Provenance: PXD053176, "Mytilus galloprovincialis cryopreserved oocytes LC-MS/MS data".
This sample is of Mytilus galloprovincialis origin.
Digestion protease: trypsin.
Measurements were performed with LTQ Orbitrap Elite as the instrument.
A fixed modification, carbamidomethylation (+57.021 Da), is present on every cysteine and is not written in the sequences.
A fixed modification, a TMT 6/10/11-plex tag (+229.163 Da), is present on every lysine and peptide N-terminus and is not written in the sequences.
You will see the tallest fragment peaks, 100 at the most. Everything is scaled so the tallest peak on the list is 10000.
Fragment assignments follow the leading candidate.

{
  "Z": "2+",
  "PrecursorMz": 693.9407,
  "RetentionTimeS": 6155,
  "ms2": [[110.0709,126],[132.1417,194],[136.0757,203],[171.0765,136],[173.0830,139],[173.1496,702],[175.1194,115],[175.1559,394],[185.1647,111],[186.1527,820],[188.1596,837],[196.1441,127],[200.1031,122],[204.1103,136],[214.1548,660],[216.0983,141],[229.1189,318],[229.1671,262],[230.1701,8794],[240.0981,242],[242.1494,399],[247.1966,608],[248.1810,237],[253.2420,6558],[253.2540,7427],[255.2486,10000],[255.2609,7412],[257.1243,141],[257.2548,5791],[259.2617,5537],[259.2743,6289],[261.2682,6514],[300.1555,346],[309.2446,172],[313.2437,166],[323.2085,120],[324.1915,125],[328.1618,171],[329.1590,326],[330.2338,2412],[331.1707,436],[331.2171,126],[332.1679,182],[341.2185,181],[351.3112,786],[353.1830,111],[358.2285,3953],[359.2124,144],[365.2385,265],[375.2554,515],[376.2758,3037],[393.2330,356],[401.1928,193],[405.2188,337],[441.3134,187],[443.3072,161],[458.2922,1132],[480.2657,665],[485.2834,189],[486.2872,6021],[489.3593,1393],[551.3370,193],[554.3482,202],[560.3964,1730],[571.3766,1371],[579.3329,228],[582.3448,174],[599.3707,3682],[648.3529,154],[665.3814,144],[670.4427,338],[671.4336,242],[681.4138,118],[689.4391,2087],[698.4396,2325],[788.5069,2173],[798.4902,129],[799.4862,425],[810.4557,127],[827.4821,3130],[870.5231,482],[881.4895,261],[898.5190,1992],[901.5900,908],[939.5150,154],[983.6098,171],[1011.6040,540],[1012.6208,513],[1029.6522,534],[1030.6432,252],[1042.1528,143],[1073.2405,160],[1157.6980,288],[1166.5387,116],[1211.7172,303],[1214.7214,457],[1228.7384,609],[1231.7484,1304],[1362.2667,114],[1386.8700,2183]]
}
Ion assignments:
230.1701 intact tag
300.1555 VEA internal
330.2338 a1
341.2185 QIV internal
358.2285 b1
376.2758 y1
458.2922 a2
486.2872 b2
489.3593 y2
560.3964 y3
571.3766 a3
582.3448 b3-NH3
599.3707 b3
670.4427 a4
671.4336 y4-H2O
681.4138 b4-NH3
689.4391 y4
698.4396 b4
788.5069 y5
799.4862 a5
810.4557 b5-NH3
827.4821 b5
870.5231 a6
881.4895 b6-NH3
898.5190 b6
901.5900 y6
983.6098 a7
1011.6040 b7
1012.6208 y7-NH3
1029.6522 y7
1386.8700 precursor
Peptide: QQIVEAIK, 99%
Modifications: only the fixed ones
Theoretical neutral mass: 1385.8648 Da
Error: +1.5 ppm
Explained intensity: 42%
Cleavages seen: 7 of 7
Protein match: Vitellogenin (MGAL_10B083961, A0A8B6F3S5)
Protein positions: 1562-1569
Protein's organism: Mytilus galloprovincialis
Precursor neutral mass: 1385.867 Da
Order not shown by the fragments: none